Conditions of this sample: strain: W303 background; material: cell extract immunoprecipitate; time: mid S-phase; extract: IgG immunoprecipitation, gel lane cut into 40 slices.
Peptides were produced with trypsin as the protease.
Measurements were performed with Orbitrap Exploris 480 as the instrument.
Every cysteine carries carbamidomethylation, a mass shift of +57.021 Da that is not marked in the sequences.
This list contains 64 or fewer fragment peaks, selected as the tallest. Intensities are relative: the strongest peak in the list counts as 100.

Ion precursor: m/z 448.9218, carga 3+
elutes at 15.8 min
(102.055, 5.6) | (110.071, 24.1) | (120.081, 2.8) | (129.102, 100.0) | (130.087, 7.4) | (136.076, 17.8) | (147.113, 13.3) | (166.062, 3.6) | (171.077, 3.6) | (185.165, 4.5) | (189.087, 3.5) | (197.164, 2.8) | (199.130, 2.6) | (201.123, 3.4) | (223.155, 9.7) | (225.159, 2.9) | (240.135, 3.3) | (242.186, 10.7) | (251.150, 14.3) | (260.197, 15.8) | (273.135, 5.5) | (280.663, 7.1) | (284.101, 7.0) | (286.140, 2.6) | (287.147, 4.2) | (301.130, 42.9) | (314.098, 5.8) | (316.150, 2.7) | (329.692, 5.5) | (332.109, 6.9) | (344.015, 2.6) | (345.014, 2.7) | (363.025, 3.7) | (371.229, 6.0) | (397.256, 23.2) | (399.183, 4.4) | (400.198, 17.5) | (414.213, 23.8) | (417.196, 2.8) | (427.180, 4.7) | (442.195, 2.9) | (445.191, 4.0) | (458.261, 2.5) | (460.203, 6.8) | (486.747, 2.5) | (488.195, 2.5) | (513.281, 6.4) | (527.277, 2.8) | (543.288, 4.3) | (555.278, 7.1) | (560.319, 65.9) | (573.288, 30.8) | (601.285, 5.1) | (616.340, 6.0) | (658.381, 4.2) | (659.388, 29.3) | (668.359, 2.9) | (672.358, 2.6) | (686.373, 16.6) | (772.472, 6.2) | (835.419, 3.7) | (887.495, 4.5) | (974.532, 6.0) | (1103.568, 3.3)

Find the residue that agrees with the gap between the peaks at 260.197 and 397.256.
Here the gap is 137.059, a match for histidine (H) with its residue mass of 137.059.

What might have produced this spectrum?
LKESDLVYHIK
Confidence in the match: 0.99
Runners-up: none found

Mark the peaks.
y(1) 147.113
y(2) 260.197
y(3) 397.256
y(3)++ 199.130
y(4) 560.319
y(4)++ 280.663
y(5) 659.388
y(6) 772.472
y(7) 887.495
y(8) 974.532
y(9) 1103.568
y(10)++ 616.340
b(2) 242.186
b(3) 371.229
b(4) 458.261
b(5) 573.288
b(5)++ 287.147
b(6) 686.373
b(9)++ 543.288
y(1)-H2O 129.102
y(1)-NH3 130.087
b(2)-NH3 225.159
b(5)-H2O 555.278
b(6)-H2O 668.359
a(6) 658.381
internal-HI-CO 223.155
internal-HI 251.150
internal-YH-CO 273.135
internal-YH 301.130
internal-ESD-H2O 314.098
internal-SDL 316.150
internal-ESD 332.109
internal-VYH 400.198
internal-YHI 414.213
internal-ESDL 445.191
internal-KESD 460.203
internal-LVYH 513.281
E immonium 102.055
H immonium 110.071
Y immonium 136.076